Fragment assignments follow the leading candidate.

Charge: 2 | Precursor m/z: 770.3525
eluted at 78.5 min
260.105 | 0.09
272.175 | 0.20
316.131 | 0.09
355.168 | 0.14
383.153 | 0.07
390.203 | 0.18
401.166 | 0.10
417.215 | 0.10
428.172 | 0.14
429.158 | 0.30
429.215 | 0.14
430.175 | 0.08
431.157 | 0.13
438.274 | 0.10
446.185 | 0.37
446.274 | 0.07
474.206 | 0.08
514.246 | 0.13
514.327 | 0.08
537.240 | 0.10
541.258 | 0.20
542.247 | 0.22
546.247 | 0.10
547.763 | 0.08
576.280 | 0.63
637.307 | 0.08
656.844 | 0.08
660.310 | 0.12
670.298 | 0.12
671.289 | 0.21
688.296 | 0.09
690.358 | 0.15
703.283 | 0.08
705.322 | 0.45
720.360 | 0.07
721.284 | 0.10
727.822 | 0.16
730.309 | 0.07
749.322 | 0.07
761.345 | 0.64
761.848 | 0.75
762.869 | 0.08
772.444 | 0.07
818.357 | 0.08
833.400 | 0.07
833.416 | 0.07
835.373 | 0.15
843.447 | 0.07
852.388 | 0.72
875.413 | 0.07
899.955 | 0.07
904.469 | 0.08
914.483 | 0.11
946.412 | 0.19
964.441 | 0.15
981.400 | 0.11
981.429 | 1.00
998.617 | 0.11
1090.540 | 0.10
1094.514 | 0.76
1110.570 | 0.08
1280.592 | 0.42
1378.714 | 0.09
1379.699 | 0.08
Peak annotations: y3 +ENK (390.203) | y4 +W (576.280) | y5 +E (705.322) | y6 +F (852.388) | y7 +E (981.429) | y8 +I (1094.514) | y8²⁺ (547.763) | y9 +W (1280.592) | b2 +QM (260.105) | b3 +W (446.185) | b6 +IEF (835.373) | b7 +E (964.441) | y5-NH3 (688.296) | b3-H2O (428.172) | b3-NH3 (429.158) | b4-H2O (541.258) | b4-NH3 (542.247) | b5-H2O (670.298) | b5-NH3 (671.289) | b6-NH3 (818.357) | b7-H2O (946.412) | p-H2O²⁺ (761.345) | p-NH3²⁺ (761.848) | internal EW (316.131) | internal WIE (429.215) | internal WEN (430.175)
Possible peptides: {"QMWIEFEWENK": "confident, 99%"}
Mods: none | Molecular formula: C72H98N16O20S | Calculated monoisotopic mass: 1538.6864 Da | Mass error: +2.6 ppm | Bonds covered: 7 of 10 | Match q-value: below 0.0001 | Measured neutral mass: 1538.690 Da

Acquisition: Sample species: Adineta vaga. Sample details: material: whole animal soluble protein extract. Protein cleavage by trypsin. The mass spectrometer was timsTOF Pro.